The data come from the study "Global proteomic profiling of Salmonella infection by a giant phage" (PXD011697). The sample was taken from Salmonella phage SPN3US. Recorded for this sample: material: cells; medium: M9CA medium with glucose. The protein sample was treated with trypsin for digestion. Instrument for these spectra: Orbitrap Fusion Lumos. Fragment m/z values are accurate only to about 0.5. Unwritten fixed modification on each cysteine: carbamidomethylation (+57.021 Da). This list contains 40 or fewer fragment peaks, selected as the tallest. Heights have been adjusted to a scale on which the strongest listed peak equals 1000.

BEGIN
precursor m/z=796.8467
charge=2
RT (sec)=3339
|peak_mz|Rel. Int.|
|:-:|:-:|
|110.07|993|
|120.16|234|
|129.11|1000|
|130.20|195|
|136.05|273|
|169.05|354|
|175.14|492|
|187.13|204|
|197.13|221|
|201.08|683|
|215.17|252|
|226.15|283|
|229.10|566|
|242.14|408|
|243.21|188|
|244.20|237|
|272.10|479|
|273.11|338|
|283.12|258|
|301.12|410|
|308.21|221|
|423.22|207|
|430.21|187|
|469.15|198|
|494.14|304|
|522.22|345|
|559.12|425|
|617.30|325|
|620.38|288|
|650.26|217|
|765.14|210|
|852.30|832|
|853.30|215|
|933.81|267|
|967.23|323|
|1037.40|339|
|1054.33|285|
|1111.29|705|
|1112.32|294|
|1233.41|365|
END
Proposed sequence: DIMPVTDFDHCSR [99%]
Share of listed intensity explained: 33%
Bond coverage: 6 of 12
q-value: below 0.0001
Neutral mass: 1591.679 Da
Residues whose order the peaks leave open: D1-I2, P4-V5, D7-D9, H10-S12
Fragment ions:
- 110.07: immonium H
- 201.08: a2
- 229.10: b2
- 175.14: y1
- 559.12: y4
- 1233.41: y10
- 1037.40: y8
- 617.30: y10++
- 244.20: y2-H2O
- 120.16: immonium F
- 469.15: y7++